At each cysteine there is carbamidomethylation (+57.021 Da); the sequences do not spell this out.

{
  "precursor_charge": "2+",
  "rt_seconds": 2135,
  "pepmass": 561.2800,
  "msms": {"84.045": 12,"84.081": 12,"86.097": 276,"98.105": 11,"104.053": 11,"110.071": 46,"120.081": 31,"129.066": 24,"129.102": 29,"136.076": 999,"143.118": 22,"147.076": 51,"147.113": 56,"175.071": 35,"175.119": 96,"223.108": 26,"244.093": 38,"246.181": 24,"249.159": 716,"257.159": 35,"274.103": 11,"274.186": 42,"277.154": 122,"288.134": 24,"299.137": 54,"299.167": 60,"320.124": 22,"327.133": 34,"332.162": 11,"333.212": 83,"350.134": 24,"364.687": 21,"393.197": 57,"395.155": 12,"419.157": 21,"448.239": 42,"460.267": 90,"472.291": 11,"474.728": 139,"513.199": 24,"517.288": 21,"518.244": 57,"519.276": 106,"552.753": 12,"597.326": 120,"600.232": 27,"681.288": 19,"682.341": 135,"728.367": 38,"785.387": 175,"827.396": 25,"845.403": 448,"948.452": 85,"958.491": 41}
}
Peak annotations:
* 147.113 = y1 +K
* 246.181 = y2 +V
* 333.212 = y3 +S
* 448.239 = y4 +D
* 519.276 = y5 +A
* 682.341 = y6 +Y
* 845.403 = y7 +Y
* 958.491 = y8 +I
* 277.154 = b2 +YI
* 129.102 = y1-H2O
* 827.396 = y7-H2O
* 249.159 = a2
* 274.103 = int. ADS
* 299.137 = int. YY-CO
* 327.133 = int. YY
* 350.134 = int. YAD
* 513.199 = int. YYAD
* 84.081 = immonium K-NH3
* 86.097 = immonium L/I
* 136.076 = immonium Y
Candidate peptides:
1) YIYYADSVK (high, 99%)
Chemical formula: C54H76N10O16
Neutral mass: 1120.545 Da
Order not fixed by the main ion series: none
Probable co-eluting peptide: SSYGMHWVR (2+, m/z 561.76): b2 175.071, y1 175.119, y2 274.186, b4 395.155, y3 460.267, y4 597.326, y5 728.367, y6 785.387, y7 948.452

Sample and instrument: The sample analysed here came from Homo sapiens. The sample: material: serum antibodies; extract: desmoglein affinity column unbound fraction; method: LC-MS/MS, Q Exactive Plus. Peptide fragmentation: HCD.